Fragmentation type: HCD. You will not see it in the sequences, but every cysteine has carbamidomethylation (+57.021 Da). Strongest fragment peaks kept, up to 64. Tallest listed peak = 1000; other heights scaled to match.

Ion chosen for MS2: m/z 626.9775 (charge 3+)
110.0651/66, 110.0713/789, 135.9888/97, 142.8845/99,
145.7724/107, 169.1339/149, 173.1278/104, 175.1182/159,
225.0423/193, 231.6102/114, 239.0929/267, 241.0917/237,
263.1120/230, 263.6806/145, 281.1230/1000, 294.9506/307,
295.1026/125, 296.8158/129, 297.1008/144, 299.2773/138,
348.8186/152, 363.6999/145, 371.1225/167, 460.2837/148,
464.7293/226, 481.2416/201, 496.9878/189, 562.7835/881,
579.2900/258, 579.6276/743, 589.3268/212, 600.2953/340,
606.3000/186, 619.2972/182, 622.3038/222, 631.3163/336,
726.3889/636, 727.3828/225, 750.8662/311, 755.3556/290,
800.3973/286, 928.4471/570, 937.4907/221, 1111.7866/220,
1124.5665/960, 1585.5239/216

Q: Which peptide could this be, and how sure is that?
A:
  [Acetyl]-THVTHHPVSDHEATLR	very high

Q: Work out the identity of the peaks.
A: [(175.1182, "y_1 +R"), (460.2837, "y_4 +ATL"), (589.3268, "y_5 +E"), (726.3889, "y_6 +H"), (363.6999, "y_6²⁺"), (928.4471, "y_8 +SD"), (464.7293, "y_8²⁺"), (1124.5665, "y_10 +PV"), (562.7835, "y_10²⁺"), (631.3163, "y_11²⁺ +H"), (579.2900, "y_15³⁺"), (281.1230, "b_2 +[Acetyl]-TH"), (481.2416, "b_4 +VT"), (755.3556, "b_6 +HH"), (622.3038, "y_11-H2O²⁺"), (263.1120, "b_2-H2O"), (600.2953, "b_5-H2O"), (110.0713, "imm H")]